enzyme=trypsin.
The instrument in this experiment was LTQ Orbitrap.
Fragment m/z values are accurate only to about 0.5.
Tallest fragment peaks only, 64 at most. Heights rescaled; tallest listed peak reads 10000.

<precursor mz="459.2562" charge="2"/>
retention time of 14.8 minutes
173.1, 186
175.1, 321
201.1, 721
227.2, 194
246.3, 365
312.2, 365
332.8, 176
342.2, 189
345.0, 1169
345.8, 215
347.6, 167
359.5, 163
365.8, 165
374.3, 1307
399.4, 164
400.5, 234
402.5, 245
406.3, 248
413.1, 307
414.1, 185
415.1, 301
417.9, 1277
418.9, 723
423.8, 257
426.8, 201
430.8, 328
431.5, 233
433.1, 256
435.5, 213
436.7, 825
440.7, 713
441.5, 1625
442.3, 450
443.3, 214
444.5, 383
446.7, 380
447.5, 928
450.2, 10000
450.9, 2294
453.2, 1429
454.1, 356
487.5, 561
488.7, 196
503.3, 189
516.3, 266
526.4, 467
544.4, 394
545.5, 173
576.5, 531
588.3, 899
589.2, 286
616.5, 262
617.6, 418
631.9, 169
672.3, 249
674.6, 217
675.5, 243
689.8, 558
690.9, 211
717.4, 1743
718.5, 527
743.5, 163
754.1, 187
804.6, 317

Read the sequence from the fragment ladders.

The precursor m/z of 459.2562 at charge 2+ translates to a neutral mass of 916.498 Da.

Reading the y ions from the C-terminus, with water plus a proton (19.018) as the start:
y1 175.1: +156.1 = R
y2 246.3: +71.2 = A
y3 374.3: +128.0 = K/Q
y4 487.5: +113.2 = L/I
y5 588.3: +100.8 = T
y6 717.4: +129.1 = E
Delta mass, final y ion to intact peptide (MH+): 200.1 = a gap that fits A + E, or L/I + S, or T + V (order open)

b ions read from the N-terminal end; the starting point is a proton (1.007):
b2 201.1: +200.1 = a gap that fits A + E, or L/I + S, or T + V (order open)
b? 544.4: +343.3 = residues not identified by this step
b? 672.3: +127.9 = K/Q
MH+ minus water minus the last b ion: 227.2 = a gap that fits A + R, or K/Q + V, or L/I + N (order open)

The steps fix [200.1]ETL(K/Q)AR, where a mass stands for residues that they leave open. L is written for L/I.

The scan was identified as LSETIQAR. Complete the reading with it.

Gap 200.1 -> LS (200.116)
The peptide's calculated mass is 916.498 Da.

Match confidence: 0.99
Ion assignments:
- y1, 175.1
- b2, 201.1
- y2, 246.3
- b3-H2O, 312.2
- y3, 374.3
- precursor-H2O²⁺, 450.2
- y4, 487.5
- y4 13C, 488.7
- b5-H2O, 526.4
- b5, 544.4
- b5 13C, 545.5
- y5, 588.3
- y5 13C, 589.2
- b6, 672.3
- y6, 717.4
- y6 13C, 718.5